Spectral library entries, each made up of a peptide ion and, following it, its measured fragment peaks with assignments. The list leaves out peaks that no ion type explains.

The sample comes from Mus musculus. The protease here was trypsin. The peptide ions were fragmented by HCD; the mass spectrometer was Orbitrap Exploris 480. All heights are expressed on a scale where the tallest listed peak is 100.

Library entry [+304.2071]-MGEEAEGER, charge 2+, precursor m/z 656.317
158.093 26 y1-17
175.120 100 y1
298.105 6 internal GEE-18
305.216 9 whole tag
316.116 10 internal GEE
344.158 13 y3-17
361.185 90 y3
387.154 9 internal GEEA
408.264 10 a1
436.257 15 b1
490.228 12 y4
493.280 8 b2
544.239 7 y5-17
561.266 60 y5
622.324 21 b3
690.309 39 y6
723.373 7 a4
751.366 45 b4
819.355 7 y7
822.404 23 b5
876.375 26 y8
923.453 6 a6
951.449 16 b6
1008.472 8 b7
Probability correct: 99%

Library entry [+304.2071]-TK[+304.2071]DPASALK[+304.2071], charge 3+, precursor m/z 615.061
305.216 45 whole tag
327.168 18 internal PASA
406.264 19 b1
451.323 89 y1
477.302 100 b3^2+
561.349 12 b5^2+
564.408 18 y2
635.445 14 y3
640.382 12 b7^2+
640.883 16 b7^2+ isotope
722.477 33 y4
890.569 96 y6
953.597 25 b3
Probability correct: 99%

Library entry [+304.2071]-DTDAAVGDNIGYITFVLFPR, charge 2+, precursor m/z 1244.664
175.120 9 y1
255.147 18 y2-17
272.174 23 y2
305.216 7 whole tag
402.216 6 y3-17
419.242 22 y3
420.244 55 b1
521.292 11 b2
532.328 15 y4
631.395 10 y5
636.320 100 b3
679.361 8 a4
707.357 48 b4
750.399 17 a5
778.395 84 b5
778.467 10 y6
849.467 7 a6
877.464 37 b6
879.515 10 y7
934.484 5 b7
992.599 9 y8
993.603 11 y8 isotope
1049.514 24 b8
1155.662 6 y9
1163.560 16 b9
1212.683 27 y10
1213.690 30 y10 isotope
1236.160 7 p-17^2+
1276.642 11 b10
1325.772 10 y11
1326.773 11 y11 isotope
1333.664 11 b11
1439.814 57 y12
1440.817 99 y12 isotope
1496.725 6 b12
1554.838 5 y13
1555.847 8 y13 isotope
1611.865 24 y14
1710.936 13 y15
1781.972 8 y16
1853.012 19 y17
2069.087 6 y19
2070.083 30 b17
Probability correct: 99%

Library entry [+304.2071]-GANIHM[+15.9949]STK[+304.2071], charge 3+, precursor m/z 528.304
285.104 3 internal HM[+15.9949]
305.216 8 whole tag
362.238 5 b1
399.236 17 b5^2+
405.281 3 a2
433.276 12 b2
451.323 19 y1
472.755 4 b6^2+
506.971 5 p-64^3+
507.306 5 p-64^3+ isotope
519.325 11 a3
547.320 100 b3
552.371 19 y2
621.394 3 y3-18
632.409 34 a4
639.404 45 y3
660.404 91 b4
722.442 45 y4-64
769.469 5 a5
786.440 9 y4
797.466 5 b5
859.502 13 y5-64
Probability correct: 99%

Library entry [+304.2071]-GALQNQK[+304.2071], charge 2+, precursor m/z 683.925
305.215 57 whole tag
362.237 38 b1
405.282 24 a2
433.276 82 b2
451.323 73 y1
518.366 26 a3
546.362 98 b3
562.357 11 y2-17
579.382 47 y2
646.425 23 a4
674.421 100 b4
675.410 47 p-17^2+
676.401 16 y3-17
693.427 96 y3
760.470 16 a5
788.466 60 b5
803.476 10 y4-18
804.459 25 y4-17
821.485 50 y4
888.528 14 a6
916.524 51 b6
934.573 35 y5
1005.611 19 y6
Probability correct: 99%